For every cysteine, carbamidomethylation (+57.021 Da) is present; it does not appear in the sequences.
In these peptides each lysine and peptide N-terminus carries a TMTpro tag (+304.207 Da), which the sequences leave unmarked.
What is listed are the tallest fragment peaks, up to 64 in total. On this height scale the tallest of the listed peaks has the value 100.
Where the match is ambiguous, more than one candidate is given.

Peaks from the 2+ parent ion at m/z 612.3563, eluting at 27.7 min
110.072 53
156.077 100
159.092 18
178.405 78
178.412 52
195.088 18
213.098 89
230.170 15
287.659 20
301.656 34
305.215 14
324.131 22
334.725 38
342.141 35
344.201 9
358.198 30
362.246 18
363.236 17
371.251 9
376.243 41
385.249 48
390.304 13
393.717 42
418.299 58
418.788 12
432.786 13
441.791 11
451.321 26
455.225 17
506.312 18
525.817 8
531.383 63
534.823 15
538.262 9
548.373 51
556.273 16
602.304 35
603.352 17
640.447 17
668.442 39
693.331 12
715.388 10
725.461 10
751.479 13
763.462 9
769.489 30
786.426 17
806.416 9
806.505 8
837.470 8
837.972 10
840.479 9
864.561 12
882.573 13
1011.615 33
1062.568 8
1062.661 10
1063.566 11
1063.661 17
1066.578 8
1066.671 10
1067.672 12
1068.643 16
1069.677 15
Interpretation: LIHTLADH
Match probability: 0.99
Modifications: only the fixed ones
Calculated mass: 1222.6995 Da
Error: -1.2 ppm
Intensity explained: 46%
Bonds covered: 6 of 7
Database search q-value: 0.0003
Taxon: Homo sapiens
Neutral mass: 1222.698 Da
Specificity: one end was not made by the enzyme
Fragment matches: {"H immonium": 110.07, "y1": 156.08, "intact tag": 305.22, "y3-H2O": 324.13, "y3": 342.14, "b4-H2O 2+": 376.24, "b4 2+": 385.25, "a1": 390.30, "b1": 418.30, "b5-H2O 2+": 432.79, "b5 2+": 441.79, "y4": 455.23, "b7-H2O 2+": 525.82, "b2": 531.38, "b7 2+": 534.82, "y5-H2O": 538.26, "y5": 556.27, "precursor-H2O 2+": 603.35, "a3": 640.45, "b3": 668.44, "y6": 693.33, "b4-H2O": 751.48, "b4": 769.49, "y7": 806.42, "b5-H2O": 864.56, "b5": 882.57, "b7": 1068.64}

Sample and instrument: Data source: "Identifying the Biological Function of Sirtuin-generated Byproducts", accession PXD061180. The sample derives from Homo sapiens. Recorded for this sample: strain: HCT116; material: cell lysate; extract: soluble fraction after 48-58 °C heat gradient; multiplexed treatments: water control, O-acetyl-ADP-ribose, ADP-ribose, nicotinamide, NAD, AMP (1 mM each). Cleavage enzyme: trypsin. Spectra from Orbitrap Fusion Lumos, fragmentation method HCD.